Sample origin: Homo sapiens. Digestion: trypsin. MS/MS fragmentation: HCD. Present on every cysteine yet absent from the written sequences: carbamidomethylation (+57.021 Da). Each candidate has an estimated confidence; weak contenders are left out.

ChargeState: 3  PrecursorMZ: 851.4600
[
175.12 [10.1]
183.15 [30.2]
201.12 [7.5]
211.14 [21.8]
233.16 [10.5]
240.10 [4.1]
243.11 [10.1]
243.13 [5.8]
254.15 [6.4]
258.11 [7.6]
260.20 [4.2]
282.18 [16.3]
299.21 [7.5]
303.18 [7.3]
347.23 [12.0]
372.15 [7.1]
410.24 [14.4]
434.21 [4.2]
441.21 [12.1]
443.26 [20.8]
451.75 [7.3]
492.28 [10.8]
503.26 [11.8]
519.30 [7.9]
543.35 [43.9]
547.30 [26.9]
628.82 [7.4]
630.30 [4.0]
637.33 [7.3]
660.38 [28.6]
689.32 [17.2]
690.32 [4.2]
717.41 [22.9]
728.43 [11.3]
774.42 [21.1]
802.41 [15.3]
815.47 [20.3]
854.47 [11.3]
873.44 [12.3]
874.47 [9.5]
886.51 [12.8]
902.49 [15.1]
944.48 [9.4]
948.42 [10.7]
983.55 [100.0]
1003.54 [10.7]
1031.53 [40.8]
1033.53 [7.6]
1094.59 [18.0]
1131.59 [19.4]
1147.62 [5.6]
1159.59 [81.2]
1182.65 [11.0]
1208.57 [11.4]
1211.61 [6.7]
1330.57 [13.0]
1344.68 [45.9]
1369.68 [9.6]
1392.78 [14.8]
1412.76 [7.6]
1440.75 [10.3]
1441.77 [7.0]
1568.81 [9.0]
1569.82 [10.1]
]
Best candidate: RYNILNQEQPLAQPASGQPVSLK selected as M+1 90%
Modifications: none
Calculated monoisotopic mass: 2550.3554 Da
Bond coverage: 17 of 22
Organism: Homo sapiens
Peak assignments: 260.20 is y2, 347.23 is y3, 543.35 is y5, 728.43 is y7, 815.47 is y8, 886.51 is y9, 983.55 is y10, 492.28 is y10++, 1182.65 is y12, 1392.78 is y14, 434.21 is b3, 547.30 is b4, 660.38 is b5, 774.42 is b6, 902.49 is b7, 451.75 is b7++, 1031.53 is b8, 1159.59 is b9, 628.82 is b10++, 1440.75 is b12, 1568.81 is b13, 1094.59 is y11-NH3, 519.30 is a4, 1003.54 is a8, 1131.59 is a9, 1412.76 is a12, 183.15 is int(PL-CO), 201.12 is int(SL), 211.14 is int(PL), 240.10 is int(QE-H2O), 243.11 is int(NQ), 258.11 is int(QE), 282.18 is int(PLA), 372.15 is int(NQE), 410.24 is int(QPLA), 441.21 is int(PASGQ), 1569.82 is b13 M+1